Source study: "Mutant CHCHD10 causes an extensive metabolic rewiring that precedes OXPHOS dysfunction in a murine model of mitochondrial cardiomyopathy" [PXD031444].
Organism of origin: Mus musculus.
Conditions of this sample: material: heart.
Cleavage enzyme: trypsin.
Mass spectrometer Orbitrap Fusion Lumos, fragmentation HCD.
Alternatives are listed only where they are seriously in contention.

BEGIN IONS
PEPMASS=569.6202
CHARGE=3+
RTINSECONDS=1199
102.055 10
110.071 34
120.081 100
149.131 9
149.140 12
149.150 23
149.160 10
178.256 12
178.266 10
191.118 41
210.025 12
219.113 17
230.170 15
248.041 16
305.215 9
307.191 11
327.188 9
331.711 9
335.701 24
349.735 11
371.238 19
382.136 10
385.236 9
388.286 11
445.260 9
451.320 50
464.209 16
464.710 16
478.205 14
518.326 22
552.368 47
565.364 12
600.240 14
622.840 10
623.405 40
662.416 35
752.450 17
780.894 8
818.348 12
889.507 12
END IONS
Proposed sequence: FAEDHFAHEATK[TMTpro] (prob. 99%)
Modifications: a TMTpro tag on K12; Theoretical neutral mass: 1705.8385 Da; Error: +0.2 ppm; Cleavages seen: 8 of 11; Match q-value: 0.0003; Precursor neutral mass: 1705.839 Da
Annotation:
102.055 → imm(E)
110.071 → imm(H)
120.081 → imm(F)
191.118 → a(2)
219.113 → b(2)
305.215 → cleaved tag
382.136 → internal-EDH
445.260 → y(5)++
451.320 → y(1)
478.205 → b(8)++
552.368 → y(2)
600.240 → b(5)
622.840 → y(8)++
623.405 → y(3)
752.450 → y(4)
818.348 → b(7)
889.507 → y(5)